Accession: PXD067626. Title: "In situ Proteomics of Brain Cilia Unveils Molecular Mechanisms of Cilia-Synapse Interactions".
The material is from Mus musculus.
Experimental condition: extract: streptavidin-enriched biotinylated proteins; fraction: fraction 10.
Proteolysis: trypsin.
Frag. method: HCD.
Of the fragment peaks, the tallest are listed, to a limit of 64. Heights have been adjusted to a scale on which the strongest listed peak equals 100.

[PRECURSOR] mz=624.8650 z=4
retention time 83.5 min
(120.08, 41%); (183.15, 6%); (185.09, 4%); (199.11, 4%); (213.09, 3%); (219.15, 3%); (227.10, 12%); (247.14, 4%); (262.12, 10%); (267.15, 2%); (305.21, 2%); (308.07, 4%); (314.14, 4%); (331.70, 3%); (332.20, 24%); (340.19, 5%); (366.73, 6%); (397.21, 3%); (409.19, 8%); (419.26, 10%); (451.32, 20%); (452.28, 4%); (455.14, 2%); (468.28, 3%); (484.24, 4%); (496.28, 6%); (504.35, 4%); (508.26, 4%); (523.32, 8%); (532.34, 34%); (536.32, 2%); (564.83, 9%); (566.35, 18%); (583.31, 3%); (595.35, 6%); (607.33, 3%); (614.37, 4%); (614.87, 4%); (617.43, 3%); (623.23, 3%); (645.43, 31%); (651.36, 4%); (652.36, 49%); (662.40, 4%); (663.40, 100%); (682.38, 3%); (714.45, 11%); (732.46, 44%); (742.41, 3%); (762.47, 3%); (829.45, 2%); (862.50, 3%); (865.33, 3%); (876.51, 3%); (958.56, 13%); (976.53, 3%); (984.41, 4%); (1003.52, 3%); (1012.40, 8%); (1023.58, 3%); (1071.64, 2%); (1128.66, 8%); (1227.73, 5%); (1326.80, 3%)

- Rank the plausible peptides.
  1. [TMTpro]-NLISPELGVVFFNVPDK[TMTpro] - high

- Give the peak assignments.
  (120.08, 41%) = imm. F; (183.15, 6%) = unknown; (185.09, 4%) = int SP; (199.11, 4%) = int PE-CO; (213.09, 3%) = int PD; (219.15, 3%) = int VF-CO; (227.10, 12%) = int PE; (247.14, 4%) = int VF; (262.12, 10%) = int FN; (267.15, 2%) = unknown; (305.21, 2%) = whole tag; (308.07, 4%) = unknown; (314.14, 4%) = int SPE; (331.70, 3%) = unknown; (332.20, 24%) = y3²⁺; (340.19, 5%) = int PEL; (366.73, 6%) = unknown; (397.21, 3%) = int PELG; (409.19, 8%) = int FFN; (419.26, 10%) = b1; (451.32, 20%) = y1; (452.28, 4%) = unknown; (455.14, 2%) = unknown; (468.28, 3%) = unknown; (484.24, 4%) = unknown; (496.28, 6%) = int PELGV; (504.35, 4%) = a2; (508.26, 4%) = int VFFN; (523.32, 8%) = unknown; (532.34, 34%) = b2; (536.32, 2%) = unknown; (564.83, 9%) = unknown; (566.35, 18%) = y2; (583.31, 3%) = unknown; (595.35, 6%) = int PELGVV; (607.33, 3%) = unknown; (614.37, 4%) = unknown; (614.87, 4%) = unknown; (617.43, 3%) = a3; (623.23, 3%) = unknown; (645.43, 31%) = b3; (651.36, 4%) = unknown; (652.36, 49%) = unknown; (662.40, 4%) = unknown; (663.40, 100%) = y3; (682.38, 3%) = unknown; (714.45, 11%) = b4-H2O; (732.46, 44%) = b4; (742.41, 3%) = unknown; (762.47, 3%) = y4; (829.45, 2%) = unknown; (862.50, 3%) = unknown; (865.33, 3%) = unknown; (876.51, 3%) = y5; (958.56, 13%) = b6; (976.53, 3%) = unknown; (984.41, 4%) = unknown; (1003.52, 3%) = unknown; (1012.40, 8%) = unknown; (1023.58, 3%) = y6; (1071.64, 2%) = b7; (1128.66, 8%) = b8; (1227.73, 5%) = b9; (1326.80, 3%) = b10

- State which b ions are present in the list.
  b1, b2, b3, b4, b6, b7, b8, b9 and b10.